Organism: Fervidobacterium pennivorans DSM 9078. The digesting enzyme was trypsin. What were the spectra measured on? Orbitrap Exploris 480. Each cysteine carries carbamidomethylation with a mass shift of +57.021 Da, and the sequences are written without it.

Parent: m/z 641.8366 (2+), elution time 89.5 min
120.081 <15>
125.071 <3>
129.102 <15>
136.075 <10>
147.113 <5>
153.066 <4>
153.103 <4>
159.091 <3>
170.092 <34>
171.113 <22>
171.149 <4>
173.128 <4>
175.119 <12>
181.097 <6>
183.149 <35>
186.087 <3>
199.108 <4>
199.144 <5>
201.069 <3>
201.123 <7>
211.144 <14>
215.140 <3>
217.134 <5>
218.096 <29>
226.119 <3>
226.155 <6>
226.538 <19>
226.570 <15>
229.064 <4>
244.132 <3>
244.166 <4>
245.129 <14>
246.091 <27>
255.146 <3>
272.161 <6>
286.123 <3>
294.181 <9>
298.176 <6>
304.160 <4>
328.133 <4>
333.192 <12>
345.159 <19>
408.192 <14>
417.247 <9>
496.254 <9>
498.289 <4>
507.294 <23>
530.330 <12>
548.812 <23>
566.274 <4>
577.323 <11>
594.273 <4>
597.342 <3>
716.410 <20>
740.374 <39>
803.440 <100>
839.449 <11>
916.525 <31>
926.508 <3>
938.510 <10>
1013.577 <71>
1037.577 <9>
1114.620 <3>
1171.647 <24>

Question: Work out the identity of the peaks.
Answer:
y1 147.113
y2 333.192
y3 496.254
y5 740.374
y6 839.449
y7 938.510
y8 1037.577
b2 246.091
b3 345.159
y1-H2O 129.102
b2-NH3 229.064
b3-NH3 328.133
a2 218.096
int. PFY 408.192
int. PFYW 594.273
immonium F 120.081
immonium Y 136.075
immonium W 159.091

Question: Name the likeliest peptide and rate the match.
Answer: NMVVVPFYWK [very strong, 99%]

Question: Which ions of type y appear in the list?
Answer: y1, y2, y3, y5, y6, y7 and y8.

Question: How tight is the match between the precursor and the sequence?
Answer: theoretical_mz=641.8363; error=+0.5 ppm.